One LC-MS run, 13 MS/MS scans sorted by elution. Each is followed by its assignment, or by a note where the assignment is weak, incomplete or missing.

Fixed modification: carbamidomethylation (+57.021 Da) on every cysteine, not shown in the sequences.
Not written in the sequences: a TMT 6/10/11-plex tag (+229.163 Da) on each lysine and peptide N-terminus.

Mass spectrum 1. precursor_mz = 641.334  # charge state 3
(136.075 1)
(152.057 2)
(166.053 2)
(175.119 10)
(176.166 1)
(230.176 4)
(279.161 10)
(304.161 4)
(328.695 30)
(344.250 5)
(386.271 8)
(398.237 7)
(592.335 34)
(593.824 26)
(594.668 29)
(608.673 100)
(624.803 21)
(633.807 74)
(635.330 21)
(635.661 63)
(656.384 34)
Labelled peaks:
- y1, 175.119
- y2, 304.161
- y4²⁺, 279.161
- y5, 656.384
- y5²⁺, 328.695
- b1, 386.271
- b6²⁺, 398.237
- b9²⁺, 633.807
- b9-H2O²⁺, 624.803
- precursor-H3PO4³⁺, 608.673
- precursor-H2O³⁺, 635.330
- precursor-NH3³⁺, 635.661
- imm Y, 136.075
Peptide: RPGPGTLY[Phospho]DVPRER
Reliability: fairly confident, 85%
Modified residues: phosphorylation on Y8
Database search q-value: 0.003
Protein: Breast cancer anti-estrogen resistance protein 1 (BCAR1, P56945)
Stretches of unproven order: P2-T6, L7-D9, P11-R12

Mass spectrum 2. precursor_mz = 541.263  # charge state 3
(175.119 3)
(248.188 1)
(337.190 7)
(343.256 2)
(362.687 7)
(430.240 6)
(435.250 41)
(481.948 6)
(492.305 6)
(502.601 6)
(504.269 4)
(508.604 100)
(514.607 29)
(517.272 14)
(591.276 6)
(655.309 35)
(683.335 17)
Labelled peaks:
- y1, 175.119
- y4, 430.240
- y5, 517.272
- y6²⁺, 337.190
- y8²⁺, 435.250
- b1, 343.256
- y10-H3PO4²⁺, 591.276
- b3-H3PO4, 655.309
- b6-H3PO4²⁺, 504.269
- precursor-H3PO4³⁺, 508.604
Peptide: IY[Phospho]S[Phospho]PVRSPSAR
Reliability: confident, 99%
Modified residues: phosphorylation on Y2 and phosphorylation on S3
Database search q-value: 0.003
Protein: Pleckstrin homology domain-containing family A member 6 (PLEKHA6, Q9Y2H5)
Stretches of unproven order: Y2-S3, P4-V5, P8-A10

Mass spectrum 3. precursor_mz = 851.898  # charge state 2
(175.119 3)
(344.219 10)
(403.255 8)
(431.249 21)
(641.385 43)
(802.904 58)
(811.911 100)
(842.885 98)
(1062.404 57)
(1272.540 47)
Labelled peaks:
- y1, 175.119
- y8, 1062.404
- y10, 1272.540
- b1, 344.219
- b2, 431.249
- b4, 641.385
- a2, 403.255
- precursor-H3PO4²⁺, 802.904
- precursor-H2O²⁺, 842.885
Peptide: NSPLPNCTY[Phospho]ATR
Reliability: fairly confident, 90%
Modified residues: phosphorylation on Y9
Protein: Tight junction-associated protein 1 (TJAP1, Q5JTD0)
Stretches of unproven order: P3-L4, P5-T11

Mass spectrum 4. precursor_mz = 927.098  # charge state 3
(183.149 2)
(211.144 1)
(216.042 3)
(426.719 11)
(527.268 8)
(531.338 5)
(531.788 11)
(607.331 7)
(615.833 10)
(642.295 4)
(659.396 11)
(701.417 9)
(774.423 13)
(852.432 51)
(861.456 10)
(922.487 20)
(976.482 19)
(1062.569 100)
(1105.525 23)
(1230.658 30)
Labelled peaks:
- y4, 527.268
- y5, 642.295
- y7, 852.432
- y7²⁺, 426.719
- y9, 1062.569
- y9²⁺, 531.788
- y11, 1230.658
- y11²⁺, 615.833
- b3, 531.338
- b4, 659.396
- b5, 774.423
- b6, 861.456
- b7, 976.482
- b8, 1105.525
- PL-CO internal, 183.149
- PL internal, 211.144
- imm Y(ph), 216.042
Peptide: STLQDSDEY[Phospho]SNPAPLPLDQHSR
Reliability: leaning, 70%
Competing matches: STLQDSDEYS[Phospho]NPAPLPLDQHSR - doubtful, 30%
The site of the modification is ambiguous.
Protein: Leupaxin (LPXN, O60711)

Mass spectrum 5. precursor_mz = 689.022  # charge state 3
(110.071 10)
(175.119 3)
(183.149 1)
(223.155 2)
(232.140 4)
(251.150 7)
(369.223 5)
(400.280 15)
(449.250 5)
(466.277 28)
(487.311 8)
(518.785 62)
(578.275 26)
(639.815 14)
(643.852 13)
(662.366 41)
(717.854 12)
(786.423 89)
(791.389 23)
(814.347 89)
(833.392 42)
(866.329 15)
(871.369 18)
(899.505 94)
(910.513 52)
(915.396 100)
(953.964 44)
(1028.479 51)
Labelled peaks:
- y1, 175.119
- y3, 369.223
- y4, 466.277
- y8, 910.513
- y14²⁺, 833.392
- b8²⁺, 578.275
- y4-NH3, 449.250
- b11-H2O²⁺, 717.854
- b12-H2O²⁺, 791.389
Peptide: GLPSDY[Phospho]GRPLSFPPPR
Reliability: tentative, 55%
Competing matches: GLPS[Phospho]DYGRPLSFPPPR - doubtful, 35%
The site of the modification is ambiguous.
Protein: Phosphatidylinositol 3,4,5-trisphosphate 5-phosphatase 2 (INPPL1, O15357)
Probable second peptide in the scan: SAVSPDLHITPIY[Phospho]EGR, charge 3, m/z 688.68; its peaks: y2 232.140, b3 487.311, b6 786.423, y6 814.347, b7 899.505, y7 915.396, y8 1028.479

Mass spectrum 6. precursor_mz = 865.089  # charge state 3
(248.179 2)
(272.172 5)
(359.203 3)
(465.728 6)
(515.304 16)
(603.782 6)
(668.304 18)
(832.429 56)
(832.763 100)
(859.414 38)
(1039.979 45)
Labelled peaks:
- y2, 272.172
- y4, 515.304
- b5²⁺, 465.728
- b7²⁺, 603.782
- b8²⁺, 668.304
- b15²⁺, 1039.979
- precursor-H3PO4³⁺, 832.429
- precursor-NH3³⁺, 859.414
- precursor-H3PO4³⁺ M+1, 832.763
Peptide: GY[Phospho]FPRFEEPAPLSYDSRPR
Reliability: fairly confident, 90%
Modified residues: phosphorylation on Y2
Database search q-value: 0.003
Protein: Tight junction protein 1 (TJP1, Q07157)
Stretches of unproven order: G1-R5, F6-E7, P9-D15, S16-R17, P18-R19

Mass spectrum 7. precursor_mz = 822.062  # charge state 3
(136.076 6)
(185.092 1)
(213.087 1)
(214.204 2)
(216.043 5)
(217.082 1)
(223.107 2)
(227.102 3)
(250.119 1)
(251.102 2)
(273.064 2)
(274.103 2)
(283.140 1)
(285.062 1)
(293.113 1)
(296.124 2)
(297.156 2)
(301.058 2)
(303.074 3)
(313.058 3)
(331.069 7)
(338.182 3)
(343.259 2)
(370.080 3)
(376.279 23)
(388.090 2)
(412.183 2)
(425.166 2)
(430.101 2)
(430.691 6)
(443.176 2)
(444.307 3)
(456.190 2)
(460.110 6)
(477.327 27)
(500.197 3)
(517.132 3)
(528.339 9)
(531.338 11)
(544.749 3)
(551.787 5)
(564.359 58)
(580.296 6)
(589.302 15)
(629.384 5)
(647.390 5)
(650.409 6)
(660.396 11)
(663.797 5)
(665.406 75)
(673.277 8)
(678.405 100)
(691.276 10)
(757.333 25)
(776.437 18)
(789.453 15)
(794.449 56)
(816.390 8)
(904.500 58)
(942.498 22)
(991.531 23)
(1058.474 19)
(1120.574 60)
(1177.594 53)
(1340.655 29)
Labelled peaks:
- y1, 376.279
- y2, 477.327
- y3, 564.359
- y4, 665.406
- y5, 794.449
- b1, 343.259
- b2, 444.307
- b3, 531.338
- b4, 678.405
- b6, 904.500
- b7, 991.531
- b8, 1120.574
- b9, 1177.594
- b10, 1340.655
- y4-H2O, 647.390
- y5-H2O, 776.437
- y9-H2O²⁺, 663.797
- b4-H2O, 660.396
- a4, 650.409
- precursor-NH3³⁺, 816.390
- ES internal, 217.082
- YS-CO internal, 223.107
- PE internal, 227.102
- YS internal, 251.102
- SEG internal, 274.103
- SY[Phospho]-CO internal, 303.074
- SY[Phospho]-H2O internal, 313.058
- SY[Phospho] internal, 331.069
- PESE internal, 443.176
- SY[Phospho]E internal, 460.110
- PESEG internal, 500.197
- imm Y, 136.076
- imm Y(ph), 216.043
Peptide: ITSFPESEGYSY[Phospho]ETSTK
Reliability: leaning, 70%
Competing matches: ITSFPESEGYS[Phospho]YETSTK - doubtful, 20%; ITSFPESEGY[Phospho]SYETSTK - doubtful, 10%
The site of the modification is ambiguous.
Protein: Microtubule-associated protein 1B (MAP1B, P46821)

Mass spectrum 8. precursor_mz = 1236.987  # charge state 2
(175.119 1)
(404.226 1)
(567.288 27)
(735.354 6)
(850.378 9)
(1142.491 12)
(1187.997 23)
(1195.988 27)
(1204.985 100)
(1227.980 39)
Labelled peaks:
- y1, 175.119
- y4, 404.226
- y5, 567.288
- b8, 1142.491
- b5-CH4SO, 735.354
- b6-CH4SO, 850.378
- precursor-H3PO4²⁺, 1187.997
- precursor-CH4SO²⁺, 1204.985
- precursor-H2O²⁺, 1227.980
Peptide: SM[Oxidation]GYDDLDY[Phospho]GMMSDYGTAR
Reliability: tentative, 55%

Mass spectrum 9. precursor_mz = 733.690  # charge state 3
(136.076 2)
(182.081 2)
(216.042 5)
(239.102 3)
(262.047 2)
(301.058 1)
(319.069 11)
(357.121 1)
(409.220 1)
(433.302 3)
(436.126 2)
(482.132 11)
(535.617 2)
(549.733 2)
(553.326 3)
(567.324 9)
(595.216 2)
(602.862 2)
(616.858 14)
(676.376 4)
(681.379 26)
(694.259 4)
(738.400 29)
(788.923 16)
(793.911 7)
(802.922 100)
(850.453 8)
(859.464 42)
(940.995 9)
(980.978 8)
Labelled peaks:
- y1, 262.047
- y2, 319.069
- y3, 482.132
- y4, 595.216
- b6²⁺, 567.324
- b7²⁺, 616.858
- b8²⁺, 681.379
- b9²⁺, 738.400
- b10²⁺, 802.922
- b11²⁺, 859.464
- b12²⁺, 940.995
- y2-H2O, 301.058
- b10-H2O²⁺, 793.911
- b11-H2O²⁺, 850.453
- imm Y, 136.076
- imm Y(ph), 216.042
Peptide: SKESGWVENEIYGY[Phospho]
Reliability: leaning, 80%
Competing matches: SKESGWVENEIY[Phospho]GY - doubtful, 15%
The site of the modification is ambiguous.
Protein: Layilin (LAYN, Q6UX15)

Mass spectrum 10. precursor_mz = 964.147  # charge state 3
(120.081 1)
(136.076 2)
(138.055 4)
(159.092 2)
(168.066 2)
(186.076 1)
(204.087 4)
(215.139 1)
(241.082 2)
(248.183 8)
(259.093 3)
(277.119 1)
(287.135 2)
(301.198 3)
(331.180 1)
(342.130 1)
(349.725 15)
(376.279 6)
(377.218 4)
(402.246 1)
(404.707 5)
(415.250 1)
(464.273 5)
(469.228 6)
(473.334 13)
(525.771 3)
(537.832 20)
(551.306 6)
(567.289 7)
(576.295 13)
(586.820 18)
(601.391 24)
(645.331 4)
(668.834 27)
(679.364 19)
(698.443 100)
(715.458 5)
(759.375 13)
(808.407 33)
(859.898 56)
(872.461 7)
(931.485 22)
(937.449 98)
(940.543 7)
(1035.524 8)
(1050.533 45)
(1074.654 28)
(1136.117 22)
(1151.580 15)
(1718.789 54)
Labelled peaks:
- y1, 376.279
- y2, 473.334
- y3, 601.391
- y3²⁺, 301.198
- y4, 698.443
- y4²⁺, 349.725
- y8²⁺, 586.820
- b12, 1718.789
- b12²⁺, 859.898
- y8-H3PO4, 1074.654
- y8-H3PO4²⁺, 537.832
- precursor-H3PO4³⁺, 931.485
- imm Y, 136.076
Peptide: MESMNRPY[Phospho]TSLVPPLS[Phospho]PQPK
Reliability: fairly confident, 85%
Modified residues: phosphorylation on Y8 and phosphorylation on S16
Protein: Ras-associated and pleckstrin homology domains-containing protein 1 (RAPH1, Q70E73)
Stretches of unproven order: M1-V12, P13-S16

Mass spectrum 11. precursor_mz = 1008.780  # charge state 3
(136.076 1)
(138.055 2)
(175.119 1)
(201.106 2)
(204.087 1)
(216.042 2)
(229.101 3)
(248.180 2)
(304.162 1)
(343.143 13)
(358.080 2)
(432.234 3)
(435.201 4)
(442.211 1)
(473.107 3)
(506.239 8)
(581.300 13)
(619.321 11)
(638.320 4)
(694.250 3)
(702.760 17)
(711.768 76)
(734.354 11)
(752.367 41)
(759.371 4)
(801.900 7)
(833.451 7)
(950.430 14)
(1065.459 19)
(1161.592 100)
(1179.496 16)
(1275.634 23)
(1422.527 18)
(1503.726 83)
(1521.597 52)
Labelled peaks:
- y1, 175.119
- y2, 304.162
- y3, 435.201
- y4, 506.239
- y5, 619.321
- y7, 833.451
- y11, 1161.592
- y11²⁺, 581.300
- y12, 1275.634
- y12²⁺, 638.320
- y14, 1503.726
- y14²⁺, 752.367
- y15²⁺, 801.900
- b5, 734.354
- b7, 950.430
- b8, 1065.459
- b9, 1179.496
- b10, 1422.527
- b11, 1521.597
- PM-CO internal, 201.106
- PM internal, 229.101
- PMN internal, 343.143
- NY[Phospho] internal, 358.080
- VPMN internal, 442.211
- DNY[Phospho] internal, 473.107
- imm Y, 136.076
- imm Y(ph), 216.042
Peptide: SDSTNSEDNY[Phospho]VPMNPGSSTLLAMER
Reliability: confident, 99%
Modified residues: phosphorylation on Y10
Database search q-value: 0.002
Protein: GRB2-associated-binding protein 2 (GAB2, Q9UQC2)
Stretches of unproven order: S1-N5, S6-E7, P12-M13, P15-S18, T19-L20

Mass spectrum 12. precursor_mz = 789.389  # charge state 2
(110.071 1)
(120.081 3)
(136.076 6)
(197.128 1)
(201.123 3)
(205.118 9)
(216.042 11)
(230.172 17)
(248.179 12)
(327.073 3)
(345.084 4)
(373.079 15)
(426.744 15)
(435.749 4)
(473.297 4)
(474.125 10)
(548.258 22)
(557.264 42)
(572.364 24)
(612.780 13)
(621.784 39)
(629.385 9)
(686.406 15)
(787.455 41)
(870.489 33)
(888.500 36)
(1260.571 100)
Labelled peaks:
- y2, 205.118
- b3, 473.297
- b4, 572.364
- b5, 629.385
- b6, 686.406
- b7, 787.455
- b8, 888.500
- b10, 1260.571
- b8-H2O, 870.489
- IS internal, 201.123
- TY[Phospho]-H2O internal, 327.073
- TY[Phospho] internal, 345.084
- Y[Phospho]E internal, 373.079
- imm Y, 136.076
- imm Y(ph), 216.042
- whole tag, 230.172
Peptide: VSGVGGTTY[Phospho]EISV
Reliability: confident, 98%
Modified residues: phosphorylation on Y9
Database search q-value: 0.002
Stretches of unproven order: V1-G3, Y9-E10, S12-V13

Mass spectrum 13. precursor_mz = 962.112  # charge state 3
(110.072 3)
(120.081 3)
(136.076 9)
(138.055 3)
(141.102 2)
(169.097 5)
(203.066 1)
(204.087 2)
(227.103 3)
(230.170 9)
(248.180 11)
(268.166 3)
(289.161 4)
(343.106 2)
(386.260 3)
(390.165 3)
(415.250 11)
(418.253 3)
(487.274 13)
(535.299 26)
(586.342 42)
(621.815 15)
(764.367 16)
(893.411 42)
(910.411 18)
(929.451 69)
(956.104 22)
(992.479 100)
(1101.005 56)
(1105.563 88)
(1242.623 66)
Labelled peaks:
- y3, 289.161
- y5, 535.299
- y7, 764.367
- y8, 893.411
- y9, 992.479
- y10, 1105.563
- y11, 1242.623
- y11²⁺, 621.815
- y18²⁺, 1101.005
- b2, 418.253
- b6, 910.411
- b3-H3PO4, 487.274
- b4-H3PO4, 586.342
- precursor-H3PO4³⁺, 929.451
- precursor-H2O³⁺, 956.104
- PE internal, 227.103
- VY[Phospho] internal, 343.106
- PEY internal, 390.165
- imm H, 110.072
- imm F, 120.081
- imm Y, 136.076
- whole tag, 230.170
Peptide: TSS[Phospho]VPEYVY[Phospho]NLHLVENDFVGGR
Reliability: tentative, 40%
Competing matches: TSS[Phospho]VPEY[Phospho]VYNLHLVENDFVGGR - tentative, 40%; T[Phospho]SSVPEYVY[Phospho]NLHLVENDFVGGR - doubtful, 5%
The site of the modification is ambiguous.
Protein: Plakophilin-2 (PKP2, Q99959)

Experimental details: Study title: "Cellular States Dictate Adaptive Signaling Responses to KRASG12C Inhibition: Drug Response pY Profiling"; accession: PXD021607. organism=Homo sapiens. Proteins were subjected to digestion with trypsin. The peptides were measured on Q Exactive.